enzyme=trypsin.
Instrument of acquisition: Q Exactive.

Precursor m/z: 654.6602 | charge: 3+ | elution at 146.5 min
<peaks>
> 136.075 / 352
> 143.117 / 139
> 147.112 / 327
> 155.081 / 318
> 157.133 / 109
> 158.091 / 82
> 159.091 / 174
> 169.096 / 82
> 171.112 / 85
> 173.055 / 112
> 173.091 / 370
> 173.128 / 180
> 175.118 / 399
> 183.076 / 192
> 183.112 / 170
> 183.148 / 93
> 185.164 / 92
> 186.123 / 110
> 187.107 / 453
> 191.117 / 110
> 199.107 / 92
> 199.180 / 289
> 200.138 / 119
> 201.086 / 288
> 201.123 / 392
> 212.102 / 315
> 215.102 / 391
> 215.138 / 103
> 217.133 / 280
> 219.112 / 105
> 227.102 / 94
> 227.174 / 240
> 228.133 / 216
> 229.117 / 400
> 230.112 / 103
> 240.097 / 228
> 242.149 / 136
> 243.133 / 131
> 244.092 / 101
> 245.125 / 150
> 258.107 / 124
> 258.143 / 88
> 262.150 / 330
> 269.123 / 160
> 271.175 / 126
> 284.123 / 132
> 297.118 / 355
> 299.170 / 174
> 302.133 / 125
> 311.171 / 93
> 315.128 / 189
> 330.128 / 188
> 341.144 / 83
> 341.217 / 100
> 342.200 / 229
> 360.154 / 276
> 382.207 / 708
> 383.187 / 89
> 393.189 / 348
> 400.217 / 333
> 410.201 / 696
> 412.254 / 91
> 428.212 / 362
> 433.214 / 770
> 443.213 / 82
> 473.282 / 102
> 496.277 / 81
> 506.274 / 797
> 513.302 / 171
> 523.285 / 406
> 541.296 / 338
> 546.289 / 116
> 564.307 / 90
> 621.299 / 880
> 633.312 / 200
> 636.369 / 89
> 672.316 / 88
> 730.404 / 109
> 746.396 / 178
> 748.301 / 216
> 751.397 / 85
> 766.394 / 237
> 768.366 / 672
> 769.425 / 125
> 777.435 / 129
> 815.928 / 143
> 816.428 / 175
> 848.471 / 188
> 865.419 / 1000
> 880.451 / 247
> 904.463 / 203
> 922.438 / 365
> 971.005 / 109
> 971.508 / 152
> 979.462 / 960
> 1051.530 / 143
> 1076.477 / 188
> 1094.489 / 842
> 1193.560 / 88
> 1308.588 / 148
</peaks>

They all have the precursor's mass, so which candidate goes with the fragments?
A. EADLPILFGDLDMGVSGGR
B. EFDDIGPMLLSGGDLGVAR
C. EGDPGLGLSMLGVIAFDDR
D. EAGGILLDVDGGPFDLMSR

It's D: EAGGILLDVDGGPFDLMSR. For the b and y ions, the match counts are 2 for A, 1 for B, 1 for C and 18 for D.

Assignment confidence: 99%
Annotated peaks:
internal GI-CO: 143.117
internal GP: 155.081
y1-NH3: 158.091
internal GI: 171.112
internal DG: 173.055
a2: 173.091
y1: 175.118
b2-H2O: 183.076
internal DV-CO: 187.107
internal IL-CO: 199.180
b2: 201.086
internal LD-CO: 201.123
internal GGP: 212.102
internal DV: 215.102
internal IL: 227.174
internal GGI: 228.133
internal LD: 229.117
a3: 230.112
b3-H2O: 240.097
y2-NH3: 245.125
b3: 258.107
y2: 262.150
b4-H2O: 297.118
internal AGGI: 299.170
b4: 315.128
internal DVD: 330.128
internal GGIL: 341.217
internal LLD: 342.200
internal PFD: 360.154
y3: 393.189
a5: 400.217
b5-H2O: 410.201
b5: 428.212
y7^2: 433.214
internal LDVD: 443.213
y4: 506.274
a6: 513.302
b6-H2O: 523.285
b6: 541.296
y5: 621.299
b7-H2O: 636.369
b8-H2O: 751.397
y6: 768.366
y7: 865.419
y8: 922.438
y9: 979.462
y10-H2O: 1076.477
y10: 1094.489
y11: 1193.560
y12: 1308.588